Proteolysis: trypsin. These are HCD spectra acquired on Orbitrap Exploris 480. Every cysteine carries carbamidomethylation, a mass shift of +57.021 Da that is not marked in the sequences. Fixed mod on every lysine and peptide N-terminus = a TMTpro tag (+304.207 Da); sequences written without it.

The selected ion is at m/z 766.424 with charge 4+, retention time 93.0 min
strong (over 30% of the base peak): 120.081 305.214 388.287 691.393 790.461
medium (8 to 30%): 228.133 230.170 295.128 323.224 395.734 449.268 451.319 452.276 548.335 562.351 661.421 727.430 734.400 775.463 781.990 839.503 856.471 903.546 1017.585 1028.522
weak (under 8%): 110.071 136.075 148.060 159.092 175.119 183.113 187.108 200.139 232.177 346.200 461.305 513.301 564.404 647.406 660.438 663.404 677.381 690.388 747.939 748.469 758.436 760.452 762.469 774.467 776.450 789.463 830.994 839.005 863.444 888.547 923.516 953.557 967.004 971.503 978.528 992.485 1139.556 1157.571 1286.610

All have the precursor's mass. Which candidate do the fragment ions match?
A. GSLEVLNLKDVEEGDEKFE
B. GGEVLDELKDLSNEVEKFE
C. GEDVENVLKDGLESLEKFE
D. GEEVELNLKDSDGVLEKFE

Answer A: GSLEVLNLKDVEEGDEKFE. The number of matched b and y ions is 19 for A, 7 for B, 5 for C and 5 for D.

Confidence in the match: firm
Fragment annotation:
691.393	b4
790.461	b5
120.081	imm. F
305.214	whole tag
562.351	b3
839.503	b10++
775.463	int(NLKD)
727.430	y3
903.546	b6
548.335	int(KD)
295.128	y2
228.133	int(LN)
856.471	y4
734.400	int(GDEK)
1028.522	y6
1017.585	b7
449.268	b2
661.421	int(LKD)
781.990	b9++
923.516	b17+++
953.557	b12++
967.004	y11++
776.450	int(KDVE)
1157.571	y7
148.060	y1
1286.610	y8
200.139	int(LN-CO)
971.503	y5
830.994	b10-NH3++
647.406	int(KDV)
762.469	a5
677.381	int(DEK)
660.438	int(NLK)
1139.556	y7-H2O